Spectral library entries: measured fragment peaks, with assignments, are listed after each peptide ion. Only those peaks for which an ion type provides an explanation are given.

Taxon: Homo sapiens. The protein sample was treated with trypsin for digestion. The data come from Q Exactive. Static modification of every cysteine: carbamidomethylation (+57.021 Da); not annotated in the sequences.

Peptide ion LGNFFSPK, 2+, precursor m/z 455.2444
(120.081) 669 immonium F
(129.102) 533 y1-H2O
(130.087) 159 y1-NH3
(143.118) 220 a2
(147.113) 342 y1
(171.113) 318 b2
(172.073) 55 int. GN
(185.092) 83 int. SP
(207.113) 176 int. FS-CO
(226.155) 181 y2-H2O
(234.123) 103 int. NF-CO
(235.108) 60 int. FS
(244.165) 904 y2
(262.118) 66 int. NF
(285.156) 132 b3
(319.141) 140 int. GNF
(331.197) 495 y3
(409.186) 93 int. NFF
(460.257) 107 y4-H2O
(478.266) 244 y4
(625.333) 244 y5
(722.357) 33 y6-NH3
(739.376) 309 y6
(778.384) 67 y7-H2O
(779.373) 240 y7-NH3
(796.399) 1000 y7
Est. probability: 99%

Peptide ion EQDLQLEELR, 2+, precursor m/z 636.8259
(102.055) 209 a1
(175.119) 434 y1
(240.098) 690 b2-H2O
(241.081) 108 b2-NH3
(258.109) 115 b2
(288.203) 412 y2
(355.125) 979 b3-H2O
(373.134) 95 b3
(417.245) 270 y3
(468.209) 208 b4-H2O
(546.288) 560 y4
(659.372) 1000 y5
(769.416) 187 y6-H2O
(770.405) 330 y6-NH3
(787.431) 819 y6
(900.515) 327 y7
(1015.541) 708 y8
Est. probability: 99%

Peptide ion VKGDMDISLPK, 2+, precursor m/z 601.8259
(101.108) 17 immonium K
(129.102) 1000 y1-H2O
(130.086) 15 y1-NH3
(147.113) 73 y1
(211.145) 12 b2-NH3
(226.156) 60 y2-H2O
(228.171) 50 b2
(244.166) 299 y2
(357.248) 18 y3
(419.120) 19 int. GDMD
(444.281) 45 y4
(488.236) 48 y9²⁺
(543.777) 36 y10-NH3²⁺
(552.290) 163 y10²⁺
(557.365) 20 y5
(803.428) 45 y7
(918.464) 19 y8
(959.470) 14 b9
(975.480) 313 y9
Est. probability: 99%

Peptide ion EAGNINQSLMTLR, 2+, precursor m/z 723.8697
(102.055) 70 a1
(173.092) 164 a2
(175.119) 416 y1
(183.077) 80 b2-H2O
(354.140) 223 b4-H2O
(372.153) 158 b4
(389.251) 214 y3
(467.224) 80 b5-H2O
(520.295) 250 y4
(633.372) 215 y5
(720.404) 480 y6
(848.463) 394 y7
(945.470) 174 y8-NH3
(962.511) 1000 y8
(1075.587) 194 y9
Est. probability: 99%